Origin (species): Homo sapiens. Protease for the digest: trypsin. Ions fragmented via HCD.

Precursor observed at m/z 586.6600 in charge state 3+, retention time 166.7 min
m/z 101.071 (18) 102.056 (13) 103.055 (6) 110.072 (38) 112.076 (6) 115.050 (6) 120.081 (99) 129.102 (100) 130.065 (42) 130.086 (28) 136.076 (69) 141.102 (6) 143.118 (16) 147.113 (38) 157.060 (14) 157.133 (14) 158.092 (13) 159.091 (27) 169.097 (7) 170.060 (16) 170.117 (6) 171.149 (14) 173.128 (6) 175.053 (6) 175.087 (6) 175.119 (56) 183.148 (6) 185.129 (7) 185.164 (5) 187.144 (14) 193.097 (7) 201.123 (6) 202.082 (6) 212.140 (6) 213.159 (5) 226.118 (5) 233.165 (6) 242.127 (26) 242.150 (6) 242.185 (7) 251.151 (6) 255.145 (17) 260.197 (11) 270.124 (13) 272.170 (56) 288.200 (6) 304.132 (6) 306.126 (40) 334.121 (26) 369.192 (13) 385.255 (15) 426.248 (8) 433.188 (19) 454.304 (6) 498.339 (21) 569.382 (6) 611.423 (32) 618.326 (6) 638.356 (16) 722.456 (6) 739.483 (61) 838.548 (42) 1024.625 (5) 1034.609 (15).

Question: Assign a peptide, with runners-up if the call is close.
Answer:
- C(+57.02)NTVKMWVQLLIPR [0.99]

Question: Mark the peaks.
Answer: 175.119 is y1 +R | 272.170 is y2 +P | 385.255 is y3 +I | 498.339 is y4 +L | 611.423 is y5 +L | 739.483 is y6 +Q | 838.548 is y7 +V | 1024.625 is y8 +W | 158.092 is y1-17 | 255.145 is y2-17 | 722.456 is y6-17 | 454.304 is VQLL internal | 101.071 is Imm-Q | 159.091 is Imm-W